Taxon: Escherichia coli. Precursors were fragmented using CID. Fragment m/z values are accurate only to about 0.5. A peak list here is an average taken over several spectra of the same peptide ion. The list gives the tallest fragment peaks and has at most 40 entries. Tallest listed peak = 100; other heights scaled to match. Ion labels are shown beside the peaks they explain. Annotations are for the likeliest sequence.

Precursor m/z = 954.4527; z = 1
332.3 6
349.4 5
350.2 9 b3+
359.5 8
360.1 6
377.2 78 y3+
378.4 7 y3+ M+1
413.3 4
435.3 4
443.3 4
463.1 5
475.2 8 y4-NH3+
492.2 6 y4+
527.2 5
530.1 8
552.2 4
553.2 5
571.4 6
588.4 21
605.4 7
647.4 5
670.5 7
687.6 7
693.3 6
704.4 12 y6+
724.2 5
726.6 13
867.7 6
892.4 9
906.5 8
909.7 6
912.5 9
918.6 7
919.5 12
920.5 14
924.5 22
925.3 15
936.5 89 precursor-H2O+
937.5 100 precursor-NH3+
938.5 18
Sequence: SYVLDDSR (confidence 99%)
Modified residues: none
Chemical formula: C40H63N11O16
Theoretical neutral mass: 953.4454 Da
Backbone bonds with an ion: 4 of 7
Species: Escherichia coli
Order not fixed by the main ion series: S1-Y2, D6-R8